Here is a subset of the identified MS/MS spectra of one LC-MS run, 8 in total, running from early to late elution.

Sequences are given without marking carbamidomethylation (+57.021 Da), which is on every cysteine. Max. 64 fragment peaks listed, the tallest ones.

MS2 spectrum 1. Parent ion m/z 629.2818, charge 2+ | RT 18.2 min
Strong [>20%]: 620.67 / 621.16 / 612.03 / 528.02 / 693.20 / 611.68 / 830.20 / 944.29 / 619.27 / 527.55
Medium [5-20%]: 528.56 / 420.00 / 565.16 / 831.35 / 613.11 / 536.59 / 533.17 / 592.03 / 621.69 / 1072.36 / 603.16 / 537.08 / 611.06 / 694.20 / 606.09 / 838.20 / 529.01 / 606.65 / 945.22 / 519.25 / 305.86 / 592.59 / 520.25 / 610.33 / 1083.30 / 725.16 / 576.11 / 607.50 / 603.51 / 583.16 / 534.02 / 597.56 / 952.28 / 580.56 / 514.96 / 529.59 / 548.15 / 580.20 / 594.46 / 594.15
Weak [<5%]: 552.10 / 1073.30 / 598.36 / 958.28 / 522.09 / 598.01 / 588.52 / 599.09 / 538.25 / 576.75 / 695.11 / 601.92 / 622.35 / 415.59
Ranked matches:
- GQQNHCLNMR [0.99]
Annotated peaks: 415.59 is y6 2+, 420.00 is y3, 533.17 is y4, 534.02 is y4 13C, 536.59 is y8 2+, 548.15 is b5-NH3, 565.16 is b5, 621.16 is precursor-NH3 2+, 693.20 is y5, 694.20 is y5 13C, 725.16 is b6, 830.20 is y6, 831.35 is y6 13C, 838.20 is b7, 944.29 is y7, 945.22 is y7 13C, 952.28 is b8, 1072.36 is y8, 1073.30 is y8 13C, 1083.30 is b9

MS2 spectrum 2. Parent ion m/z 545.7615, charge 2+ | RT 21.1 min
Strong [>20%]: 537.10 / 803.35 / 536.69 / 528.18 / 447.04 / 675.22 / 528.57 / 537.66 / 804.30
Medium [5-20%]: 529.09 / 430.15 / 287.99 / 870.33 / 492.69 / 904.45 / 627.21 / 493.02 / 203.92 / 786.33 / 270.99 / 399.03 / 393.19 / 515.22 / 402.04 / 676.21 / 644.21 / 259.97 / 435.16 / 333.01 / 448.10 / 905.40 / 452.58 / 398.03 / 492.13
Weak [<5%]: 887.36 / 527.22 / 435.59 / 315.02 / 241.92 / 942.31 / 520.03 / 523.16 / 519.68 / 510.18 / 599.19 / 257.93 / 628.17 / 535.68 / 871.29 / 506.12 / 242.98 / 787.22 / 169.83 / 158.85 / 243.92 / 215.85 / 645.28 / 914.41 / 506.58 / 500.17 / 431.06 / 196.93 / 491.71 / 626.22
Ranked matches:
- WTQEVNEGK [0.99]
Annotated peaks: 203.92 is y2, 259.97 is a2, 270.99 is b2-NH3, 287.99 is b2, 315.02 is y3-H2O, 333.01 is y3, 398.03 is b3-H2O, 399.03 is b3-NH3, 430.15 is y4-NH3, 431.06 is y4-NH3 13C, 447.04 is y4, 448.10 is y4 13C, 527.22 is b4-H2O, 528.18 is b4-NH3 or y5-H2O, 537.10 is precursor-H2O 2+, 626.22 is b5-H2O, 627.21 is b5-NH3, 628.17 is b5-NH3 13C, 644.21 is b5, 645.28 is b5 13C, 675.22 is y6, 676.21 is y6 13C, 786.33 is y7-NH3, 787.22 is y7-NH3 13C, 803.35 is y7, 804.30 is y7 13C, 870.33 is b7-NH3, 871.29 is b7-NH3 13C, 904.45 is y8, 905.40 is y8 13C

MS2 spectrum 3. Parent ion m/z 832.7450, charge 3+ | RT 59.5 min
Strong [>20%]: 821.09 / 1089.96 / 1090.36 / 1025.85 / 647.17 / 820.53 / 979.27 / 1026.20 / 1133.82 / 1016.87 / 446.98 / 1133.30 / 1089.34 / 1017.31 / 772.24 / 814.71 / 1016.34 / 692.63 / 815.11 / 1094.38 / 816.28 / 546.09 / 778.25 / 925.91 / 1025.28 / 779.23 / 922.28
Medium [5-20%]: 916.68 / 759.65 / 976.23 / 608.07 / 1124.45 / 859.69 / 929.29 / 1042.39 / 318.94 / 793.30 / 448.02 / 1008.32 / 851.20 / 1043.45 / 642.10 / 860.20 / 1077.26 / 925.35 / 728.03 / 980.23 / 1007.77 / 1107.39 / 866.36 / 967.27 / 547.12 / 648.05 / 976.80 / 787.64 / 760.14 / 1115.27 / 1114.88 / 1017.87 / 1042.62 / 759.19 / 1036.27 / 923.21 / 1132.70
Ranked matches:
- KLSDGSEVLLATSTDGGSMTVQSGR [0.99]
Annotated peaks: 318.94 is y3, 446.98 is y4, 546.09 is y5, 642.10 is y13 2+ or b13-H2O 2+, 647.17 is y6, 648.05 is y6 13C, 692.63 is y14 2+ or b14-H2O 2+, 728.03 is y15 2+, 759.19 is b15 2+, 778.25 is y7, 859.69 is b18 2+, 922.28 is y9, 923.21 is y9 13C, 925.35 is b19 2+, 929.29 is b9, 979.27 is y10, 980.23 is y10 13C, 1016.87 is b21-H2O 2+ or b21-NH3 2+, 1025.85 is b21 2+, 1042.39 is b10, 1089.96 is b22 2+, 1094.38 is y11

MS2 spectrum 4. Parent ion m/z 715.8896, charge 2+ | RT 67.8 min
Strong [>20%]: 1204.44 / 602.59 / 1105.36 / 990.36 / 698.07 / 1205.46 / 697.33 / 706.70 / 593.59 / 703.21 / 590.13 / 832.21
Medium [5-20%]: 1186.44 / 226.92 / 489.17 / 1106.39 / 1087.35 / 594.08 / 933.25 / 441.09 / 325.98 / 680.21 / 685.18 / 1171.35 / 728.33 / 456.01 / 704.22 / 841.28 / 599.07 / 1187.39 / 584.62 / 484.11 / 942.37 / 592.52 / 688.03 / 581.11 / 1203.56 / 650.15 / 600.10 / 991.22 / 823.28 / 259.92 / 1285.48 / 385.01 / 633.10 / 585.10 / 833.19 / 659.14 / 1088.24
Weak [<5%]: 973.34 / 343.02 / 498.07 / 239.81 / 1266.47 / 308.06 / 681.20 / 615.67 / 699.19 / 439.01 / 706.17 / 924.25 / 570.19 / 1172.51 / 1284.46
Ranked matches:
- IIVDGTELTNDLK [0.99]
Annotated peaks: 226.92 is b2, 259.92 is y2, 308.06 is b3-H2O, 325.98 is b3, 441.09 is b4, 489.17 is y4, 498.07 is b5, 581.11 is b6-H2O, 590.13 is y5, 599.07 is b6, 602.59 is y11 2+, 659.14 is y12 2+, 685.18 is y6-H2O, 703.21 is y6, 704.22 is y6 13C, 706.70 is precursor-H2O 2+, 728.33 is b7, 823.28 is b8-H2O, 832.21 is y7, 833.19 is y7 13C, 841.28 is b8, 924.25 is b9-H2O, 933.25 is y8, 942.37 is b9, 973.34 is y9-NH3, 990.36 is y9, 991.22 is y9 13C, 1087.35 is y10-H2O, 1105.36 is y10, 1106.39 is y10 13C, 1171.35 is b11, 1172.51 is b11 13C, 1186.44 is y11-H2O, 1204.44 is y11, 1205.46 is y11 13C, 1266.47 is b12-H2O, 1284.46 is b12

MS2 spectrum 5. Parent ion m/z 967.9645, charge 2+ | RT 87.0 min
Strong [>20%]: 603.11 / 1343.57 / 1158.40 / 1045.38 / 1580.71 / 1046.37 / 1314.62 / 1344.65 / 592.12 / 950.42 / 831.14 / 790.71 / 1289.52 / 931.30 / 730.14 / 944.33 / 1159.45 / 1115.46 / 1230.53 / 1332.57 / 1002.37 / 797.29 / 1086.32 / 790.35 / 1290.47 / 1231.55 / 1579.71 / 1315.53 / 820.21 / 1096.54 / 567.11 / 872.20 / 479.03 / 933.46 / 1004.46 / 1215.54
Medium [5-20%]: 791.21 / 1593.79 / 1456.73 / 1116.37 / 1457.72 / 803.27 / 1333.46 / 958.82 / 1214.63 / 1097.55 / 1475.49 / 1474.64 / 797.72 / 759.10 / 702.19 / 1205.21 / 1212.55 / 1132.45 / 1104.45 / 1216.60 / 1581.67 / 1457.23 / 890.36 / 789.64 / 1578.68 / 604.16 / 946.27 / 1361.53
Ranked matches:
- LMTDGGAMLTLTYYGAEK [0.90]
Annotated peaks: 567.11 is y5, 730.14 is y6, 759.10 is b8-H2O, 831.14 is y7, 872.20 is b9-H2O, 890.36 is b9, 944.33 is y8, 958.82 is precursor-H2O 2+, 1045.38 is y9, 1046.37 is y9 13C, 1086.32 is b11-H2O, 1104.45 is b11, 1158.40 is y10, 1159.45 is y10 13C, 1289.52 is y11, 1290.47 is y11 13C, 1474.64 is y14, 1475.49 is y14 13C

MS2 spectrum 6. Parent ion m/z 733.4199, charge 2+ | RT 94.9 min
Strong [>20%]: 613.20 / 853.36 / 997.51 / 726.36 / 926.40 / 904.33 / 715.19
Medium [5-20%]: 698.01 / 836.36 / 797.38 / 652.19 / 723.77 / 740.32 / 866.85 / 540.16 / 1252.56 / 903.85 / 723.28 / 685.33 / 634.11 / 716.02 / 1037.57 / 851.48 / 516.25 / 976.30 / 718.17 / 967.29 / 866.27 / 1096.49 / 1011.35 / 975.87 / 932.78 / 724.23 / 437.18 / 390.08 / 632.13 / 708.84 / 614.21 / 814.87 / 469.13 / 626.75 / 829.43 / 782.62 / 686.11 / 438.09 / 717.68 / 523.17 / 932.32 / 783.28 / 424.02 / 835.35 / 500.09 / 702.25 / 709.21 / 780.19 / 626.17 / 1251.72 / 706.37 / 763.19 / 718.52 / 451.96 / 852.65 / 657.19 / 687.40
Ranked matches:
- AANLVAEAIPLLDR [0.99]
Annotated peaks: 469.13 is b5, 516.25 is y4, 523.17 is b6-NH3, 540.16 is b6, 613.20 is y5, 614.21 is y5 13C, 652.19 is b7-NH3, 698.01 is y13 2+, 723.28 is b8-NH3, 726.36 is y6, 740.32 is b8, 797.38 is y7, 835.35 is b9-H2O, 836.36 is b9-NH3, 853.36 is b9, 926.40 is y8, 932.32 is b10-H2O, 997.51 is y9, 1096.49 is y10

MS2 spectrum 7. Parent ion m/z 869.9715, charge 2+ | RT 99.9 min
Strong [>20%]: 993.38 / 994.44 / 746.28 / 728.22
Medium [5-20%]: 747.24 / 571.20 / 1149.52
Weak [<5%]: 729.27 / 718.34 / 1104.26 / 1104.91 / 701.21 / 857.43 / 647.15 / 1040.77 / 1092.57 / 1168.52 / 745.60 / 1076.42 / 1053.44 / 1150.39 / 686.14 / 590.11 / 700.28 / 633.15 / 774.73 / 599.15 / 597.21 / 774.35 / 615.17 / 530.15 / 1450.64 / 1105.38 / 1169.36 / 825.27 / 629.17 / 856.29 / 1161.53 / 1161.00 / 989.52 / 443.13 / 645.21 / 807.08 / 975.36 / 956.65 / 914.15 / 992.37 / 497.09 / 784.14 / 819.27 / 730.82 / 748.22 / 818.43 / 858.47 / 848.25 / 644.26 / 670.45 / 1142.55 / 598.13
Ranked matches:
- LFTDLGVPPLDPAIDR [0.90]
Annotated peaks: 571.20 is y5, 647.15 is b6, 718.34 is a7, 728.22 is b7-H2O, 746.28 is b7, 747.24 is b7 13C, 993.38 is y9, 994.44 is y9 13C, 1092.57 is y10, 1149.52 is y11, 1168.52 is b11, 1169.36 is b11 13C

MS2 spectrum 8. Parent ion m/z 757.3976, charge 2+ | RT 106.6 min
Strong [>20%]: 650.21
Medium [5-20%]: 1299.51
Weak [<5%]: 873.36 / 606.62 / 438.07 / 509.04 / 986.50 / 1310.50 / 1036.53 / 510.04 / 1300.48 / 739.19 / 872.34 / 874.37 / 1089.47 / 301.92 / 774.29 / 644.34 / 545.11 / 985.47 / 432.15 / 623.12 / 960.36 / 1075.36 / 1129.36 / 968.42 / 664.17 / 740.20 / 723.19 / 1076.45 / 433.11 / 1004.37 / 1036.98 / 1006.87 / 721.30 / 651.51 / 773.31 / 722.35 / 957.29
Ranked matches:
- TLPLEDFFIAYGK [0.90]
Annotated peaks: 438.07 is y4, 650.21 is y11 2+, 1299.51 is y11, 1300.48 is y11 13C, 1310.50 is b11

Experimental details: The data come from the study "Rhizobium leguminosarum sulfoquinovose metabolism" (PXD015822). The sample analysed here came from Rhizobium cf. leguminosarum. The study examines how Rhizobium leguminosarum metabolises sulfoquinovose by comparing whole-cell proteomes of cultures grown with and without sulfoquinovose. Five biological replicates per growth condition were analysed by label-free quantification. Sample details: material: whole cell lysate; treatment: sulfoquinovose. The proteins were cleaved with trypsin. For these measurements the instrument was LTQ Orbitrap Elite and fragmentation was done by CID. Fragment tolerance: 0.5 m/z.